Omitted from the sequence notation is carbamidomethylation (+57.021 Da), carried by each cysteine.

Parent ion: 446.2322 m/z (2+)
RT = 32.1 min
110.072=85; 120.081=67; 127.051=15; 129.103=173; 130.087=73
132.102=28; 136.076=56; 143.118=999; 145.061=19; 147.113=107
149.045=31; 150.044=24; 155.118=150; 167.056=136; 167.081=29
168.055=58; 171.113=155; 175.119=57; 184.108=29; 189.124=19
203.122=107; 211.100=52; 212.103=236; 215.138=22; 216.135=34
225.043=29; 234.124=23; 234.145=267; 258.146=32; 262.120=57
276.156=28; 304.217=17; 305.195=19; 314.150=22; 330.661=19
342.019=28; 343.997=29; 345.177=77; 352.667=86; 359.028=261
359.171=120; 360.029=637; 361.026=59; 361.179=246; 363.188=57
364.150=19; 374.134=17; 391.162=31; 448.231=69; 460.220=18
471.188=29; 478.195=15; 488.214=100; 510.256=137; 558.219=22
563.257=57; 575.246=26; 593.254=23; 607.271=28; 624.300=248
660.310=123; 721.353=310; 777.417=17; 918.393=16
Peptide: GIPNFESK (prob. 0.99)
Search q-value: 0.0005
Organism: Homo sapiens
Order not fixed by the main ion series: G1-I2
Interpreted peaks:
110.072=85 <?>; 120.081=67 <F immonium>; 127.051=15 <?>; 129.103=173 <y1-H2O>; 130.087=73 <y1-NH3>
132.102=28 <?>; 136.076=56 <?>; 143.118=999 <a2>; 145.061=19 <?>; 147.113=107 <y1>
149.045=31 <?>; 150.044=24 <?>; 155.118=150 <?>; 167.056=136 <?>; 167.081=29 <?>
168.055=58 <?>; 171.113=155 <b2>; 175.119=57 <?>; 184.108=29 <PN-CO internal>; 189.124=19 <?>
203.122=107 <?>; 211.100=52 <?>; 212.103=236 <PN internal>; 215.138=22 <?>; 216.135=34 <y2-H2O>
225.043=29 <?>; 234.124=23 <NF-CO internal>; 234.145=267 <y2>; 258.146=32 <?>; 262.120=57 <NF internal>
276.156=28 <?>; 304.217=17 <?>; 305.195=19 <?>; 314.150=22 <?>; 330.661=19 <?>
342.019=28 <?>; 343.997=29 <?>; 345.177=77 <y3-H2O>; 352.667=86 <y6-NH3(2+)>; 359.028=261 <?>
359.171=120 <PNF internal>; 360.029=637 <?>; 361.026=59 <?>; 361.179=246 <y6(2+)>; 363.188=57 <y3>
364.150=19 <FES internal>; 374.134=17 <?>; 391.162=31 <NFE internal>; 448.231=69 <?>; 460.220=18 <?>
471.188=29 <?>; 478.195=15 <NFES internal>; 488.214=100 <PNFE internal>; 510.256=137 <y4>; 558.219=22 <?>
563.257=57 <?>; 575.246=26 <PNFES internal>; 593.254=23 <?>; 607.271=28 <y5-NH3>; 624.300=248 <y5>
660.310=123 <?>; 721.353=310 <y6>; 777.417=17 <?>; 918.393=16 <?>

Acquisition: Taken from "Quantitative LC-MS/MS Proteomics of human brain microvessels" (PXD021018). Sample species: Homo sapiens. Label-free quantitative proteomics of microvessels isolated from human brain samples to measure drug-metabolizing enzymes, transporters and other proteins for use in physiologically based pharmacokinetic models. The samples are individual donor brains. Sample details: material: brain microvessels; extract: tryptic peptides (FASP). Protease for the digest: trypsin. MS/MS on Q Exactive HF, fragmentation by HCD.